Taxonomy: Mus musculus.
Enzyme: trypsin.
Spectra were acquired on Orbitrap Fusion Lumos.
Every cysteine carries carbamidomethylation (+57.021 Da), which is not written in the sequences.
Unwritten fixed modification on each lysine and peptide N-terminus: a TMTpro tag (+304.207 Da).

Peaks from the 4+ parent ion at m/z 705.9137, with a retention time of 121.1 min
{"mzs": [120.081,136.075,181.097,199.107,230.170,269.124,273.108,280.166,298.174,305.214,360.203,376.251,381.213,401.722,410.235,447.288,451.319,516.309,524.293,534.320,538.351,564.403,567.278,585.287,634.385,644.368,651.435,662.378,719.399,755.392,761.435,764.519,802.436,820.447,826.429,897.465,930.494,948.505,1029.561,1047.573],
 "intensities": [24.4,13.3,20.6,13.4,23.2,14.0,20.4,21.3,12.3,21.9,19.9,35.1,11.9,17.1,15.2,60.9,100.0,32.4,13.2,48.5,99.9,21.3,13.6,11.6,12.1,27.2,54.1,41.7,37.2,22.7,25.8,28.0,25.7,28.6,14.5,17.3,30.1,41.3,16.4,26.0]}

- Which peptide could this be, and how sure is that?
  1. AASQGTQVPTVTEGVAAALLLSK [confident]

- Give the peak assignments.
  181.097 [internal PT-H2O], 199.107 [internal PT], 280.166 [internal VPT-H2O], 298.174 [internal VPT], 305.214 [cleaved tag], 376.251 [b1], 447.288 [b2], 451.319 [y1], 516.309 [b3-H2O], 534.320 [b3], 538.351 [y2], 585.287 [internal PTVTEG], 634.385 [a4], 644.368 [b4-H2O], 651.435 [y3], 662.378 [b4], 719.399 [b5], 764.519 [y4], 802.436 [b6-H2O], 820.447 [b6], 930.494 [b7-H2O], 948.505 [b7], 1029.561 [b8-H2O], 1047.573 [b8]

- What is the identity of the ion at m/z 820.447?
  The ion b6 gives the peak at m/z 820.447; it corresponds to the first 6 residues (AASQGT), charge 1+.